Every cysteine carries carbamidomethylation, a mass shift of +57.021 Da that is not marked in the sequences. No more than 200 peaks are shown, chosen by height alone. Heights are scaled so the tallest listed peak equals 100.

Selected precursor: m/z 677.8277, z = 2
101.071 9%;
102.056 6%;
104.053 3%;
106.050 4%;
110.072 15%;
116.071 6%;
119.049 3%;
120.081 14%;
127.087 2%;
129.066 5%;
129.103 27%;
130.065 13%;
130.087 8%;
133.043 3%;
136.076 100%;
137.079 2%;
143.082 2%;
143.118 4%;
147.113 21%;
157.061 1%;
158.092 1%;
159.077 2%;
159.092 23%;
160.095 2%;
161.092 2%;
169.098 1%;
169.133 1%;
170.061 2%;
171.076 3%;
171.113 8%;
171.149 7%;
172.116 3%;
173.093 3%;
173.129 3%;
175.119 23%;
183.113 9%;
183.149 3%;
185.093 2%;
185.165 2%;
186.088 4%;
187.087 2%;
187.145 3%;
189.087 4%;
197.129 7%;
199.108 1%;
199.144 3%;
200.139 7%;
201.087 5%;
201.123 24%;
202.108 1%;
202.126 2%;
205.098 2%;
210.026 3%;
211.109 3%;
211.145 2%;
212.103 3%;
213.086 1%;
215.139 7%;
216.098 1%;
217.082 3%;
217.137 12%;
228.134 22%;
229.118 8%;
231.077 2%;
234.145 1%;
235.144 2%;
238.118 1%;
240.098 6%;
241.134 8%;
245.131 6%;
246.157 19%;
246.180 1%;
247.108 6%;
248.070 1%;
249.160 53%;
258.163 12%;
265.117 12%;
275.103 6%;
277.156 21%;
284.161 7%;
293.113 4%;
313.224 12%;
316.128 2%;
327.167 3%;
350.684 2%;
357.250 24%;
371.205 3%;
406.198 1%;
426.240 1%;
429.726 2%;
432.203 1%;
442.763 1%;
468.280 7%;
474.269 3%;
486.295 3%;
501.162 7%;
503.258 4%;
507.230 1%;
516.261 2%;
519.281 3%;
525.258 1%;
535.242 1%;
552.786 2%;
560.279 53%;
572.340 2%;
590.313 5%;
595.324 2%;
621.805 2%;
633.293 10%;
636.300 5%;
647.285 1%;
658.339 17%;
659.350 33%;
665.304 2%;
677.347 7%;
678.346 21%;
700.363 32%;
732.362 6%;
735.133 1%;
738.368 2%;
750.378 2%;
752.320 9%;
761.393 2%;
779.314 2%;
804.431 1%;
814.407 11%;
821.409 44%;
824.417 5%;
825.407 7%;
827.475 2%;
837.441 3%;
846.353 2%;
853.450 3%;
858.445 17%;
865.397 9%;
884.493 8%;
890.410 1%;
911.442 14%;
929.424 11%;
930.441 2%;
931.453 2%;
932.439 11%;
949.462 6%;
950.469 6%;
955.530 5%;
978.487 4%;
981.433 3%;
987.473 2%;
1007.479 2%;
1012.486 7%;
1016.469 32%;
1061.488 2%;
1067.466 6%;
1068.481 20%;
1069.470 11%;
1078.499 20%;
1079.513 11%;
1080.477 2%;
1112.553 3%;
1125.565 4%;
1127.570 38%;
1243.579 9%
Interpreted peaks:
* 136.08 = imm. Y
* 249.16 = a2
* 821.41 = y7
* 129.10 = y1-H2O
* 357.25 = y3
* 147.11 = y1
* 277.16 = b2
* 1078.50 = y9
* 658.34 = y6
* 932.44 = y8-NH3
* 101.07 = imm. Q
* 130.09 = y1-NH3
* 468.28 = y4-H2O
* 950.47 = y8 13C
* 949.46 = y8
* 102.06 = imm. E
* 486.30 = y4
* 137.08 = imm. Y 13C
* 931.45 = y8-H2O
* 1061.49 = y9-NH3
* 406.20 = b3
Putative peptide: LYEQYGDEPIK (near certain, 99%)
PTMs: none; Precursor mass error: -3.2 ppm; Explained intensity: 30%; Bonds covered: 7 of 10; Taxon: Trypanosoma brucei; Observed mass: 1353.641 Da; Residues whose order the peaks leave open: L1-Y2, G6-D7, P9-I10

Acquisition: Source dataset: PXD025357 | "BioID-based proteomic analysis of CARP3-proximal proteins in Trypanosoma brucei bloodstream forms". The sample originates from Trypanosoma brucei. Recorded for this sample: material: cells; time: bloodstream form. Enzymatic digestion was performed using trypsin. Acquisition instrument: Q Exactive. The peak lists were processed by MaxQuant, which moves fragments of known charge to their 1+ m/z.